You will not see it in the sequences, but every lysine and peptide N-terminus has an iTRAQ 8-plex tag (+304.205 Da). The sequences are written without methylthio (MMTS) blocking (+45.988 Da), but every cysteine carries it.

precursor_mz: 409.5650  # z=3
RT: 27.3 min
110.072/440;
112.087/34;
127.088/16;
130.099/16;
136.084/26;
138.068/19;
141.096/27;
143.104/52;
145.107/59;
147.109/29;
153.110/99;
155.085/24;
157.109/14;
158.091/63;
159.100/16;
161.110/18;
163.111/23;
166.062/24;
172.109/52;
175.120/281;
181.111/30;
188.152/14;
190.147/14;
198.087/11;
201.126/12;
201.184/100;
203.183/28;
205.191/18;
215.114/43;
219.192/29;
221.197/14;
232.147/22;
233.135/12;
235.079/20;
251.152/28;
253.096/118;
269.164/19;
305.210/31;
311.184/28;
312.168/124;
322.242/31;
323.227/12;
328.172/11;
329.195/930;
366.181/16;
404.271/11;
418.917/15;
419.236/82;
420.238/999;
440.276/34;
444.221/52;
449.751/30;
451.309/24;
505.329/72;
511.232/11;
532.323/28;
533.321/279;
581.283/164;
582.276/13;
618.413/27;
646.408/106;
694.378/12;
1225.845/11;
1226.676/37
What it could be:
  DIIHDPGR: very high
Mods: only the fixed ones | Elemental formula: C46[13C]7H87N16[15N]O16 | Precursor error: +0.8 ppm | Intensity explained: 77% | Backbone bonds with an ion: 6 of 7 | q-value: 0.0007 | Protein match: Large ribosomal subunit protein uL2 (RPL8, P62917) | Position in protein: 47-54 | Species: Homo sapiens | Neutral mass: 1225.673 Da | Order not fixed by the main ion series: P6-G7
Fragment assignments: 420.238 b1 | 329.195 y3 | 110.072 immonium H | 175.120 y1 | 533.321 b2 | 581.283 y5 | 312.168 y3-NH3 | 253.096 int. HD | 646.408 b3 | 505.329 a2 | 158.091 y1-NH3 | 444.221 y4 | 215.114 y2-NH3 | 1226.676 precursor | 112.087 immonium R-NH3 | 449.751 b5^2+ | 251.152 int. IH | 311.184 y3-H2O | 618.413 a3 | 366.181 int. IHD | 157.109 y1-H2O

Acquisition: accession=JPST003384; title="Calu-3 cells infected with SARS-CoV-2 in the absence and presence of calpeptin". The sample originates from Homo sapiens. Sample conditions: strain: Calu-3; material: cells. The digest was prepared with trypsin. Which instrument? TripleTOF 5600.